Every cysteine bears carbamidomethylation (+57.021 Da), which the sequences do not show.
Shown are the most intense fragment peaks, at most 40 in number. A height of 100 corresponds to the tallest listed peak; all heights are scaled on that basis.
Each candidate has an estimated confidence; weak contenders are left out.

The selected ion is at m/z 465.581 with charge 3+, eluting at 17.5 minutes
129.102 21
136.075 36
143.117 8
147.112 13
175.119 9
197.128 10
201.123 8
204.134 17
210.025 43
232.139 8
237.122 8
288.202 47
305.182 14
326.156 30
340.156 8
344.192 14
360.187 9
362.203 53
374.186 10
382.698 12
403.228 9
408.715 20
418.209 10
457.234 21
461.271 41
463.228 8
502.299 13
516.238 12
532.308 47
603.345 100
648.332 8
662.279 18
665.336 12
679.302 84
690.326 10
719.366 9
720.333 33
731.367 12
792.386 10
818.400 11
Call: TDKGNYLAAVGTGK, probability 99%
Mods: none
Calculated monoisotopic mass: 1393.7201 Da
Intensity explained: 57%
Protein: Fascin (FSCN1, A0A2B4RKU0)
Residues the ladder does not order: T1-N5
What each peak is:
129.102 21 y1-H2O
136.075 36 immonium Y
143.117 8 unassigned
147.112 13 y1
175.119 9 unassigned
197.128 10 unassigned
201.123 8 unassigned
204.134 17 y2
210.025 43 unassigned
232.139 8 unassigned
237.122 8 unassigned
288.202 47 unassigned
305.182 14 y3
326.156 30 unassigned
340.156 8 b6 2+
344.192 14 y4-H2O
360.187 9 unassigned
362.203 53 y4
374.186 10 unassigned
382.698 12 unassigned
403.228 9 unassigned
408.715 20 unassigned
418.209 10 unassigned
457.234 21 unassigned
461.271 41 y5
463.228 8 internal KGNY
502.299 13 unassigned
516.238 12 b5
532.308 47 y6
603.345 100 y7
648.332 8 unassigned
662.279 18 b6-NH3
665.336 12 unassigned
679.302 84 b6
690.326 10 unassigned
719.366 9 unassigned
720.333 33 unassigned
731.367 12 unassigned
792.386 10 b7
818.400 11 unassigned

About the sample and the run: Sample species: Stylophora pistillata. Sample conditions: material: whole body tissue; treatment: seawater pCO2 ~940 ppm; time: 62 days; medium: seawater at 28 C; method: Q Exactive HF, label-free. Digestion enzyme: trypsin. The peptide ions were fragmented by HCD.